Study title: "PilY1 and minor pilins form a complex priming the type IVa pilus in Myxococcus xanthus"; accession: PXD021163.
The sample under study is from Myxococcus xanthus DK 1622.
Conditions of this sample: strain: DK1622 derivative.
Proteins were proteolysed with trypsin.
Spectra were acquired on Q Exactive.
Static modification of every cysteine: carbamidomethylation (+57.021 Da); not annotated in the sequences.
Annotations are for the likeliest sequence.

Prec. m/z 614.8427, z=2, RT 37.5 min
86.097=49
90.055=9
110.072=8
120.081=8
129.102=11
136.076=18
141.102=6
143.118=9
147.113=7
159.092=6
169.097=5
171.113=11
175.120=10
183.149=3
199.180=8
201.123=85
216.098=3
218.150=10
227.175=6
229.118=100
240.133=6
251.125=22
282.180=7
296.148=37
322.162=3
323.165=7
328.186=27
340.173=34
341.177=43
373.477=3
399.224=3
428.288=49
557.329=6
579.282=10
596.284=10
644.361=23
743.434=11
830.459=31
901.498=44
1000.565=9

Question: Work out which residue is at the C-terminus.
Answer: K = lysine.

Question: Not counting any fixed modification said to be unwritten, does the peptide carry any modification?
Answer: No reportable modification.

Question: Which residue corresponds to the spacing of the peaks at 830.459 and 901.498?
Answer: A gap of 71.039 fits alanine (A), residue mass 71.037.

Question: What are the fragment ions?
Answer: 147.113 -> y1 +K; 218.150 -> y2 +A; 428.288 -> y4 +PL; 557.329 -> y5 +E; 644.361 -> y6 +S; 743.434 -> y7 +V; 830.459 -> y8 +S; 901.498 -> y9 +A; 1000.565 -> y10 +V; 229.118 -> b2 +DL; 328.186 -> b3 +V; 399.224 -> b4 +A; 129.102 -> y1-H2O; 201.123 -> a2; 143.118 -> int VA-CO; 171.113 -> int VA; 282.180 -> int PLA; 86.097 -> imm L/I

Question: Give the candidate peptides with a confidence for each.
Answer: DLVASVSEPLAK, near certain

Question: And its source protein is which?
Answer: AsmA family protein (MXAN_0182, Q1DFV8), residues 700 to 711.

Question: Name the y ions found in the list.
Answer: y1, y2, y4, y5, y6, y7, y8, y9 and y10.

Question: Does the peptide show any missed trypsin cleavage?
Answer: No, none.